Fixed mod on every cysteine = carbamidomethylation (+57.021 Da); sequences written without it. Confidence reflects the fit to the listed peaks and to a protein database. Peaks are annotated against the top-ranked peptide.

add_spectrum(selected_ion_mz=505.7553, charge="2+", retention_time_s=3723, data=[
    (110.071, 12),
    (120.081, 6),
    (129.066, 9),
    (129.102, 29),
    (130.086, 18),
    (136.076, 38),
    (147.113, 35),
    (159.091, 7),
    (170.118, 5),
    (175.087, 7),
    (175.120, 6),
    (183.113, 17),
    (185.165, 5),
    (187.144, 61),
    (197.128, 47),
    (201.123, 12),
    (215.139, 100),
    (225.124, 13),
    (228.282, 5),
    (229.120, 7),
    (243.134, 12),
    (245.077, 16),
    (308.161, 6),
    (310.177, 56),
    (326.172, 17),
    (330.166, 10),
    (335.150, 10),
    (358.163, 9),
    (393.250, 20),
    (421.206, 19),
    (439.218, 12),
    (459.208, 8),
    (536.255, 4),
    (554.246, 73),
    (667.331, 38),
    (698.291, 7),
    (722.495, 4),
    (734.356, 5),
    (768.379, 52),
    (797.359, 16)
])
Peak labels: 147.11 [y1 +K]; 310.18 [y2 +Y]; 439.22 [y3 +E]; 554.25 [y4 +D]; 667.33 [y5 +L]; 768.38 [y6 +T]; 243.13 [b2 +EL]; 129.10 [y1-H2O]; 130.09 [y1-NH3]; 421.21 [y3-H2O]; 225.12 [b2-H2O]; 326.17 [b3-H2O]; 215.14 [a2]; 201.12 [internal LD-CO]; 229.12 [internal LD]; 245.08 [internal DE]; 330.17 [internal TLD]; 358.16 [internal LDE]; 459.21 [internal TLDE]; 136.08 [immonium Y]
Top hit: ELTLDEYK
Certainty: 99%
Modifications: none
Monoisotopic mass: 1009.4968 Da
Bond coverage: 6 of 7
Source protein: Vasa intronic protein (101741313, H9JB09)
Protein positions: 253-260
Taxon: Bombyx mori

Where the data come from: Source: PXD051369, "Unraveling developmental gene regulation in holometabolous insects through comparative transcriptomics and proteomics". The origin of the sample is Bombyx mori. The sample: material: whole animal; time: egg, freshly laid (white); stage: egg. enzyme=trypsin. The spectra come from Orbitrap Exploris 480, and fragmentation was by HCD.